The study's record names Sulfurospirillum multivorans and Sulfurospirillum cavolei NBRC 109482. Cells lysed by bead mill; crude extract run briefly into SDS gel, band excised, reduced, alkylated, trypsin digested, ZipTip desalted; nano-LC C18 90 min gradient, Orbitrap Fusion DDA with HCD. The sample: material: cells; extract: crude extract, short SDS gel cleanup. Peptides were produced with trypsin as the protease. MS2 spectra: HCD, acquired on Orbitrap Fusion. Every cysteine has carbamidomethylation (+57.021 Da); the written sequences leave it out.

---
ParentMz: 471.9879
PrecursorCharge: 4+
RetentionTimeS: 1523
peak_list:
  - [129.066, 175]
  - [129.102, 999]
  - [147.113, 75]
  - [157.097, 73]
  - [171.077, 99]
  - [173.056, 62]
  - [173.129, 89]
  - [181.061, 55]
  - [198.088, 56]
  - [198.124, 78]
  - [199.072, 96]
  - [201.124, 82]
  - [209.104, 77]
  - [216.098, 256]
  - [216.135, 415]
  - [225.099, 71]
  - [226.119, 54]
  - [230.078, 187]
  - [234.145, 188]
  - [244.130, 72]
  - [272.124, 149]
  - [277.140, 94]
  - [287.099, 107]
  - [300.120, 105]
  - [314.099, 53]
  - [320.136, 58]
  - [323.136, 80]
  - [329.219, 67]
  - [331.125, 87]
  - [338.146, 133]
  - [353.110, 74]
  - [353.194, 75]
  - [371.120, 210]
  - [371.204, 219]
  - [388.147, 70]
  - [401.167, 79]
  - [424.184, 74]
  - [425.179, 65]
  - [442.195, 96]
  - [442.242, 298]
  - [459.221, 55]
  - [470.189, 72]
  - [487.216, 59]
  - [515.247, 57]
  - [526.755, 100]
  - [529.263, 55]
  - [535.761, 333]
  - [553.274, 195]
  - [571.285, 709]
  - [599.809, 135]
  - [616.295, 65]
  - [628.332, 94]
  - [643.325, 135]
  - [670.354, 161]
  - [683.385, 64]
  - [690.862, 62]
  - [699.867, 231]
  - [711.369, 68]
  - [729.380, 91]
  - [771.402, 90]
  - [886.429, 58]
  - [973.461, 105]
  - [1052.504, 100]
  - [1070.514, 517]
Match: TNDGVLSKPSDTVEAHSK
Posterior probability: 0.99
PTMs: none
Elemental formula: C78H129N23O31
Theoretical neutral mass: 1883.9225 Da
Share of listed intensity explained: 85%
Backbone bonds with an ion: 16 of 17
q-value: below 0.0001
From protein: Fibronectin domain-containing lipoprotein (SMUL_0845, A0AA86AM29)
Location: 199-216
Observed mass: 1883.922 Da
Peaks accounted for: 129.102 (y1-18); 147.113 (y1); 157.097 (internal-GV); 173.056 (internal-DG); 173.129 (internal-LS-28); 198.088 (b2-18); 199.072 (b2-17); 201.124 (internal-LS); 209.104 (internal-AH); 216.098 (b2); 216.135 (y2-18); 225.099 (internal-HS); 230.078 (internal-ND); 234.145 (y2); 272.124 (internal-DGV); 277.140 (y5-18^2); 287.099 (internal-NDG); 300.120 (internal-PSD); 314.099 (b3-17); 320.136 (internal-EAH-18); 329.219 (internal-LSK); 331.125 (b3); 338.146 (internal-EAH); 353.194 (y3-18); 371.120 (b4-17); 371.204 (y3); 388.147 (b4); 401.167 (internal-PSDT); 425.179 (internal-EAHS); 442.242 (y4); 459.221 (a5); 470.189 (b5-17); 487.216 (b5); 526.755 (y10-18^2); 535.761 (y10^2); 553.274 (y5-18); 571.285 (y5); 599.809 (y11^2); 643.325 (y12^2); 670.354 (y6); 690.862 (y13-18^2); 699.867 (y13^2); 771.402 (y7); 886.429 (y8); 973.461 (y9); 1052.504 (y10-18); 1070.514 (y10)